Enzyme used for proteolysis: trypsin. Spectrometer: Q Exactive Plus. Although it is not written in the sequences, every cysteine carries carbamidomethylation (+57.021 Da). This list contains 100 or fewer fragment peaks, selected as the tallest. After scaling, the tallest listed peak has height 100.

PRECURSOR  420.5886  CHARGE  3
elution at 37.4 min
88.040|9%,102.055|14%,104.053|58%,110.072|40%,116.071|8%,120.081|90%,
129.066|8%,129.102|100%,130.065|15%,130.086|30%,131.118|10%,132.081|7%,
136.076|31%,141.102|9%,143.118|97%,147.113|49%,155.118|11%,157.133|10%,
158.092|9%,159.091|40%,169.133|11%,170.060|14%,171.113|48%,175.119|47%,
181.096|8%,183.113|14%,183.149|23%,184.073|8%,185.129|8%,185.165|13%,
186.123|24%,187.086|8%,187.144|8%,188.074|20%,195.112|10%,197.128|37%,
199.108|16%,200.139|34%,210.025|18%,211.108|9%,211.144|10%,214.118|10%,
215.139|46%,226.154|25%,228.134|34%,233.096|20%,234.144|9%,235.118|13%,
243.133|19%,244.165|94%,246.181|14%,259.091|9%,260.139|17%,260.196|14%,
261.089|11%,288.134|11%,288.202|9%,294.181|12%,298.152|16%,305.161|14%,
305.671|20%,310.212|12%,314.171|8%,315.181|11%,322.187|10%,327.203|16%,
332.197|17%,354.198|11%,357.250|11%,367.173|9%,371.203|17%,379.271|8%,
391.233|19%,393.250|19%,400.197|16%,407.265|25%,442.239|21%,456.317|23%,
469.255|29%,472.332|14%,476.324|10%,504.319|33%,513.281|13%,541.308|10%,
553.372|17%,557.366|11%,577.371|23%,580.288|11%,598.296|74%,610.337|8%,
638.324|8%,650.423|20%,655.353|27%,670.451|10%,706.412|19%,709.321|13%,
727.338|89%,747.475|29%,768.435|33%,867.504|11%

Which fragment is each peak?
147.113 -> y1+ +K, 244.165 -> y2+ +P, 357.250 -> y3+ +I, 456.317 -> y4+ +V, 553.372 -> y5+ +P, 650.423 -> y6+ +P, 747.475 -> y7+ +P, 199.108 -> b2+ +PT, 513.281 -> b4+ +WK, 610.337 -> b5+ +P, 305.671 -> b5++, 354.198 -> b6++ +P, 129.102 -> y1-H2O+, 130.086 -> y1-NH3+, 226.154 -> y2-H2O+, 181.096 -> b2-H2O+, 367.173 -> b3-H2O+, 171.113 -> a2+, 294.181 -> internal PPV, 310.212 -> internal PVI, 391.233 -> internal PPPV, 407.265 -> internal PPVI, 504.319 -> internal PPPVI, 159.091 -> imm W

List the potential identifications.
PTWKPPPVIPK - very strong